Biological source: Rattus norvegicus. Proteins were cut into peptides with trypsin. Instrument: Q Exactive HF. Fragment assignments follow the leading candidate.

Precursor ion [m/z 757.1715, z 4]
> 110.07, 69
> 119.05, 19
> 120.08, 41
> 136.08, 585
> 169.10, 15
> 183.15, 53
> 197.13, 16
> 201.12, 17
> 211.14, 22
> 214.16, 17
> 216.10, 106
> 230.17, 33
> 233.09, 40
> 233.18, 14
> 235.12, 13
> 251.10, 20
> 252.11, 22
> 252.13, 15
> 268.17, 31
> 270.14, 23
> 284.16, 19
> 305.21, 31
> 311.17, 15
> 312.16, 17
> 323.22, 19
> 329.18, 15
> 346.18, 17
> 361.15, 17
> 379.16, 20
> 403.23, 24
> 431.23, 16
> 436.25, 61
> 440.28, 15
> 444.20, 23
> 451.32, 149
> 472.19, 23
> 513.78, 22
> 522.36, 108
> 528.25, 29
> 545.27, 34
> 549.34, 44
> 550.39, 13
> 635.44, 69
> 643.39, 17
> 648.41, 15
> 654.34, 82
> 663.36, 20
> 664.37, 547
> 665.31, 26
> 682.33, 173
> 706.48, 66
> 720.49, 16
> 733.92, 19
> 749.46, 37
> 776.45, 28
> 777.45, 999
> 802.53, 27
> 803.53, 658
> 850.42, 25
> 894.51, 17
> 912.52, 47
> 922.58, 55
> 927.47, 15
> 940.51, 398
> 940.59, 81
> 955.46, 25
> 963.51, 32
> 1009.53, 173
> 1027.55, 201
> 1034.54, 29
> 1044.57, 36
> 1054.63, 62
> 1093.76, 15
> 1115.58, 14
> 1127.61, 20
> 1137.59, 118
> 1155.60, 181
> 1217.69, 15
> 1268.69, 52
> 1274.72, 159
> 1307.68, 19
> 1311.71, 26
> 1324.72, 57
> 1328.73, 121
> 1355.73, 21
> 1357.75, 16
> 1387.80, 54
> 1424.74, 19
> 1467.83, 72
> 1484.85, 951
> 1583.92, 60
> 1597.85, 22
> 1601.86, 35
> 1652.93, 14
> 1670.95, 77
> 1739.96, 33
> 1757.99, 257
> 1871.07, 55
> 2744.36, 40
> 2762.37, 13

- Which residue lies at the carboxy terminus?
  Lysine, i.e. K.

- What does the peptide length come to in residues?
  It contains 22 residues.

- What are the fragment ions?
  * 451.32 = y1 +K(tmtpro)
* 522.36 = y2 +A
* 635.44 = y3 +L
* 706.48 = y4 +A
* 803.53 = y5 +P
* 940.59 = y6 +H
* 1054.63 = y7 +N
* 1217.69 = y8 +Y
* 1274.72 = y9 +G
* 1387.80 = y10 +I
* 1484.85 = y11 +P
* 1583.92 = y12 +V
* 1670.95 = y13 +S
* 1757.99 = y14 +S
* 1871.07 = y15 +I
* 436.25 = b1 +(tmtpro)-M
* 549.34 = b2 +L
* 664.37 = b3 +D
* 777.45 = b4 +L
* 940.51 = b5 +Y
* 1027.55 = b6 +S
* 1155.60 = b7 +Q
* 1268.69 = b8 +I
* 1355.73 = b9 +S
* 1467.83 = y11-NH3
* 1652.93 = y13-H2O
* 1739.96 = y14-H2O
* 1009.53 = b6-H2O
* 1137.59 = b7-H2O
* 1424.74 = b10-H2O
* 749.46 = a4
* 912.52 = a5
* 1127.61 = a7
* 169.10 = int(PA)
* 183.15 = int(PI-CO)
* 197.13 = int(VP)
* 201.12 = int(IS)
* 211.14 = int(PI)
* 216.10 = int(SQ)
* 233.09 = int(YS-H2O)
* 235.12 = int(HP)
* 251.10 = int(YS)
* 252.11 = int(NH)
* 268.17 = int(PIG)
* 284.16 = int(SVP)
* 311.17 = int(SQI-H2O)
* 329.18 = int(SQI)
* 361.15 = int(YSQ-H2O)
* 379.16 = int(YSQ)
* 431.23 = int(PIGY)
* 472.19 = int(GYNH)
* 545.27 = int(PIGYN)
* 682.33 = int(PIGYNH)
* 110.07 = imm. H
* 136.08 = imm. Y
* 305.21 = whole tag

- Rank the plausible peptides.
  (tmtpro)-MLDLYSQISSVPIGYNHPALAK(tmtpro)
Estimated confidence: 0.99

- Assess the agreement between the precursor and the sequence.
  Error in ppm: -1.1 (calculated m/z 757.1724).